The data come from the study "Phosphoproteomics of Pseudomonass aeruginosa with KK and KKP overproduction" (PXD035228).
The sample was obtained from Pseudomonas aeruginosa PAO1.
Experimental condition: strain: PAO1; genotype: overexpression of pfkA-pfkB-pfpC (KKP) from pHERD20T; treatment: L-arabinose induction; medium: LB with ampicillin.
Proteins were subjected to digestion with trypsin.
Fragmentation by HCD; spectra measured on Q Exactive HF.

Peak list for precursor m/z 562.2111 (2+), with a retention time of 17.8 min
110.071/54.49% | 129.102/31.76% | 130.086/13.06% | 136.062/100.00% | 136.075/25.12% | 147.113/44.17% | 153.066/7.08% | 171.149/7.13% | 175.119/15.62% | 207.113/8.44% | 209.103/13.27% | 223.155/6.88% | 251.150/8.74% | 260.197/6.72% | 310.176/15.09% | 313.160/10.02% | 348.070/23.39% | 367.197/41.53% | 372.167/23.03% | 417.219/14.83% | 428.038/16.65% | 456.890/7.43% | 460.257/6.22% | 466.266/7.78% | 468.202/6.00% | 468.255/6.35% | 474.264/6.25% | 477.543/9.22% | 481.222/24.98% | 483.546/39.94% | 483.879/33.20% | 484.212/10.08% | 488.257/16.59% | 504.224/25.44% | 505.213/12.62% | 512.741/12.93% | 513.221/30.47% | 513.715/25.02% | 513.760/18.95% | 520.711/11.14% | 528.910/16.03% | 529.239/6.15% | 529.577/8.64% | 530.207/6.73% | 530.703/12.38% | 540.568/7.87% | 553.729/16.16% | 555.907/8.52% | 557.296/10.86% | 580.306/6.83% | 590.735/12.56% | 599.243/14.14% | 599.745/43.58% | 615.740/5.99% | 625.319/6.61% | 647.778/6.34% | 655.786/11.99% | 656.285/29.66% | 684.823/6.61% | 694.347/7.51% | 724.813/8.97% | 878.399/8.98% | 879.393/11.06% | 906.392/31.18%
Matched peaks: 129.102: y1-18 | 130.086: y1-17 | 136.075: immonium Y | 147.113: y1 | 310.176: y2 | 367.197: y3 | 466.266: y4 | 513.221: precursor-98^2 | 530.207: precursor-64^2 | 580.306: y5 | 694.347: y6 | 878.399: y8-98
Candidate: M[Oxidation]S[Phospho]DNNVGYK - very strong, 99%
PTMs: oxidation on M1 and phosphorylation on S2 | Monoisotopic mass: 1122.4053 Da | Bond coverage: 6 of 8 | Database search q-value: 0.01 | From protein: Porin D (oprD, P32722) | Protein positions: 372-380 | Taxon: Pseudomonas aeruginosa